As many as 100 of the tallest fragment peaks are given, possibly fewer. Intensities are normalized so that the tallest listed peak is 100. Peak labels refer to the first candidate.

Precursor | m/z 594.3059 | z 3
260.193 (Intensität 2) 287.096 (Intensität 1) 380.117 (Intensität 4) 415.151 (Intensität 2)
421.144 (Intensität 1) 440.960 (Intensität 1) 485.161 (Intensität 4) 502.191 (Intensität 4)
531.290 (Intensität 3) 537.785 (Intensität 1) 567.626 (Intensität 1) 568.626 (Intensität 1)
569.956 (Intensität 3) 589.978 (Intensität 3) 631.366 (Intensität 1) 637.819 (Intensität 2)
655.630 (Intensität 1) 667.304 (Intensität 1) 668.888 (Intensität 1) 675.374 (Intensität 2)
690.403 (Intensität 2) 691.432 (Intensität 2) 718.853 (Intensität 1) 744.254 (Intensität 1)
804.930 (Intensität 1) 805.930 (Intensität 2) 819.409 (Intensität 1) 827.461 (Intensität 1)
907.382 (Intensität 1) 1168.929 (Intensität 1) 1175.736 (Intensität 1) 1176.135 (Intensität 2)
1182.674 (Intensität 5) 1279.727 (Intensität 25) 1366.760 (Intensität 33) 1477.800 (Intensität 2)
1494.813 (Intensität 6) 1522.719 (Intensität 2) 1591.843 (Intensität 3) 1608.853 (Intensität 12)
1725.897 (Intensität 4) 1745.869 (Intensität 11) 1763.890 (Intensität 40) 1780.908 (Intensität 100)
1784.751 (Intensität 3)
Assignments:
260.193  y2
287.096  b3
415.151  b4
485.161  b5-NH3
502.191  b5
631.366  y10-H2O++
675.374  y11-NH3++
690.403  y5
804.930  y13++
827.461  y6
1182.674  y9
1279.727  y10
1366.760  y11
1477.800  y12-NH3
1494.813  y12
1591.843  y13-NH3
1608.853  y13
1780.908  prec
Assignment: GDNQSPIELHTK[hydroxyisobutyryl]DIK (fairly confident, 85%)
Modified residues: hydroxyisobutyrylation on K12
Mass error: -2.5 ppm
Matched intensity: 68%
Precursor neutral mass: 1779.896 Da

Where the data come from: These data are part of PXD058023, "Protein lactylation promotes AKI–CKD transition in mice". Organism of origin: Mus musculus. Recorded for this sample: material: kidney. The peptides result from digestion with trypsin. Measurements were performed with timsTOF Pro as the instrument. Charge deconvolution was applied to those fragments whose charge was readable.